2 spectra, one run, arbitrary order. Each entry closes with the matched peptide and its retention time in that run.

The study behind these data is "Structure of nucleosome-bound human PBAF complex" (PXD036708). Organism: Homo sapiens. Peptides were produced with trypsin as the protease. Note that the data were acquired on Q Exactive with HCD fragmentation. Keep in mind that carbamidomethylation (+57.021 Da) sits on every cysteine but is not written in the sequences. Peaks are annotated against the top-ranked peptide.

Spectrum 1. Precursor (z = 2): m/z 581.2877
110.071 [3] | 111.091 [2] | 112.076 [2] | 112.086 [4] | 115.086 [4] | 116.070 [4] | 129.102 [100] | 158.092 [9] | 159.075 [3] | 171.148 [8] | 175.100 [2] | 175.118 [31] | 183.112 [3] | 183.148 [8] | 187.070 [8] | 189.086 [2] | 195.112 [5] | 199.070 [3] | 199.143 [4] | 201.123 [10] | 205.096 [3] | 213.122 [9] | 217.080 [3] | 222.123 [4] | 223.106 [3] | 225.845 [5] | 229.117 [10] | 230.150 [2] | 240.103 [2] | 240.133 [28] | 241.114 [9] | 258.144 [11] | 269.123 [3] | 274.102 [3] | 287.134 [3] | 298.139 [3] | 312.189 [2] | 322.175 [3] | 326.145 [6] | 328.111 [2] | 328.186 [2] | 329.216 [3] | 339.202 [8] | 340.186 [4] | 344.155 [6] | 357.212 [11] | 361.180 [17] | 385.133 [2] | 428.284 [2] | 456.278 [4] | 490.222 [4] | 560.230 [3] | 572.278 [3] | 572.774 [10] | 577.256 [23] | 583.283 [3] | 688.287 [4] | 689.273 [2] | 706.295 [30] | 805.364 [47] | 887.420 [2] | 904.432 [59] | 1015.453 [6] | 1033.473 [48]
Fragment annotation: 175.12 -> y(1)+, 361.18 -> y(3)+, 490.22 -> y(4)+, 577.26 -> y(5)+, 706.30 -> y(6)+, 805.36 -> y(7)+, 904.43 -> y(8)+, 1033.47 -> y(9)+, 258.14 -> b(2)+, 357.21 -> b(3)+, 456.28 -> b(4)+, 158.09 -> y(1)-NH3+, 287.13 -> y(2)-NH3+, 344.16 -> y(3)-NH3+, 560.23 -> y(5)-NH3+, 688.29 -> y(6)-H2O+, 689.27 -> y(6)-NH3+, 240.13 -> b(2)-H2O+, 241.11 -> b(2)-NH3+, 339.20 -> b(3)-H2O+, 340.19 -> b(3)-NH3+, 230.15 -> a(2)+, 329.22 -> a(3)+, 428.28 -> a(4)+, 572.28 -> precursor-H2O++, 572.77 -> precursor-NH3++, 159.08 -> EG-CO internal, 171.15 -> VV-CO internal, 187.07 -> EG internal, 189.09 -> ES-CO internal, 199.07 -> ES-H2O internal, 199.14 -> VV internal, 201.12 -> EV-CO internal, 217.08 -> ES internal, 229.12 -> EV internal, 274.10 -> SEG internal, 328.19 -> EVV internal, 112.09 -> Imm-R-NH3
Match: KEVVESEGER (confidence 0.99)
Recorded at 11.4 min

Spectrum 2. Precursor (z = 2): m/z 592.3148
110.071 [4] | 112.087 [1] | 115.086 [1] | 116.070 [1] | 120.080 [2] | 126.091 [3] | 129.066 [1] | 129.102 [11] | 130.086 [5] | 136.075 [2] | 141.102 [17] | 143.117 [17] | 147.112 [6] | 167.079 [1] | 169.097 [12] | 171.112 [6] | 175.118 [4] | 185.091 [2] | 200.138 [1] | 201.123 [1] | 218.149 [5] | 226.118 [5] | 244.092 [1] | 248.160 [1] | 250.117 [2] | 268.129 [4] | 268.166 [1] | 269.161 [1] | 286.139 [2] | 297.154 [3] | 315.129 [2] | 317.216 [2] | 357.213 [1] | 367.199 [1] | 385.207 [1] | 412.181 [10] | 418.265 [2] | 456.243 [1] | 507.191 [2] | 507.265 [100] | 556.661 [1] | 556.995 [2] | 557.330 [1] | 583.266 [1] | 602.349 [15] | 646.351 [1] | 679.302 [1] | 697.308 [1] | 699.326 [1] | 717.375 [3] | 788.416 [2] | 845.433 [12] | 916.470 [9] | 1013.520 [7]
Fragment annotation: 147.11 -> y(1)+, 218.15 -> y(2)+, 317.22 -> y(3)+, 418.27 -> y(4)+, 602.35 -> y(6)+, 717.38 -> y(7)+, 788.42 -> y(8)+, 845.43 -> y(9)+, 916.47 -> y(10)+, 1013.52 -> y(11)+, 507.27 -> y(11)++, 171.11 -> b(2)+, 268.17 -> b(3)+, 129.10 -> y(1)-H2O+, 130.09 -> y(1)-NH3+, 200.14 -> y(2)-H2O+, 201.12 -> y(2)-NH3+, 143.12 -> a(2)+, 129.07 -> AG internal, 141.10 -> PA-CO internal, 169.10 -> PA internal, 185.09 -> PS internal, 226.12 -> PAG internal, 244.09 -> GAD internal, 268.13 -> PST-H2O internal, 286.14 -> PST internal, 297.15 -> PAGA internal, 315.13 -> AGAD internal, 385.21 -> PSTV internal, 412.18 -> PAGAD internal, 456.24 -> PSTVA internal
Match: AVPAGADPSTVAK (confidence 0.99)
Recorded at 25.8 min